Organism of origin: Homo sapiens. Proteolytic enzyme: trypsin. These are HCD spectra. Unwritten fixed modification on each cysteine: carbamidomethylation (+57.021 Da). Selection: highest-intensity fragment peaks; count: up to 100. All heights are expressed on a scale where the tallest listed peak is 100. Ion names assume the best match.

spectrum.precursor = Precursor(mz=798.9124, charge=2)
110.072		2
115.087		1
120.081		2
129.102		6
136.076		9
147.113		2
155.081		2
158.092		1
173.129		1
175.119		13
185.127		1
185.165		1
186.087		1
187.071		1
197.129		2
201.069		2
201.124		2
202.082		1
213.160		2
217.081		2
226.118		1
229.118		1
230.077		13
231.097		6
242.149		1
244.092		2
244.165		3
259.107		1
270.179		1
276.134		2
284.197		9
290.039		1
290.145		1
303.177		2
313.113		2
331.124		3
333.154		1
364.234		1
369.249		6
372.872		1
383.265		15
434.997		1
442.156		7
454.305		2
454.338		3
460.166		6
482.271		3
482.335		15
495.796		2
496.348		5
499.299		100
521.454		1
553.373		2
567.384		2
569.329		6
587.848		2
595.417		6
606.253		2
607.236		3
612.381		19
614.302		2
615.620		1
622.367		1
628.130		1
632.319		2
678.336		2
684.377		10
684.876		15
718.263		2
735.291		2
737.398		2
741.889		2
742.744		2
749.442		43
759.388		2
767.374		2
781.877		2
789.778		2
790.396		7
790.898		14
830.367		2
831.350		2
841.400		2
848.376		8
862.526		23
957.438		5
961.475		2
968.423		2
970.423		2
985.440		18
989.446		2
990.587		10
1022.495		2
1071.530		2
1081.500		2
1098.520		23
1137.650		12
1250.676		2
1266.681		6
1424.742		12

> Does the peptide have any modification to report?
None.

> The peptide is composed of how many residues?
Residues: 13.

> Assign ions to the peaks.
{"imm H": 110.072, "imm F": 120.081, "y(1)-NH3": 158.092, "y(1)": 175.119, "internal PV": 197.129, "a(2)": 202.082, "internal DT": 217.081, "b(2)": 230.077, "internal TE": 231.097, "internal QL": 242.149, "internal FQ": 276.134, "y(2)": 303.177, "b(3)-H2O": 313.113, "b(3)": 331.124, "internal LHI": 364.234, "b(4)-H2O": 442.156, "b(4)": 460.166, "y(4)-NH3": 482.271, "y(8) 2+": 495.796, "y(4)": 499.299, "y(9) 2+": 569.329, "b(5)": 607.236, "y(5)": 612.381, "y(11) 2+": 684.377, "y(11) 2+ iso1": 684.876, "b(6)-NH3": 718.263, "b(6)": 735.291, "y(12) 2+": 741.889, "y(6)": 749.442, "precursor-NH3 2+": 790.396, "b(7)-H2O": 830.367, "b(7)-NH3": 831.350, "b(7)": 848.376, "y(7)": 862.526, "a(8)": 957.438, "b(8)": 985.440, "y(8)": 990.587, "b(9)-NH3": 1081.500, "b(9)": 1098.520, "y(9)": 1137.650, "y(10)": 1266.681}

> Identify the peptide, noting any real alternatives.
1. NDTEFQLHIPVQR | secure

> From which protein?
Highly divergent homeobox (HDX, Q7Z353), residues 145 to 157.

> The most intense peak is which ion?
The annotation at m/z 499.299 is y(4), which stands for the last 4 residues (PVQR), charge 1+.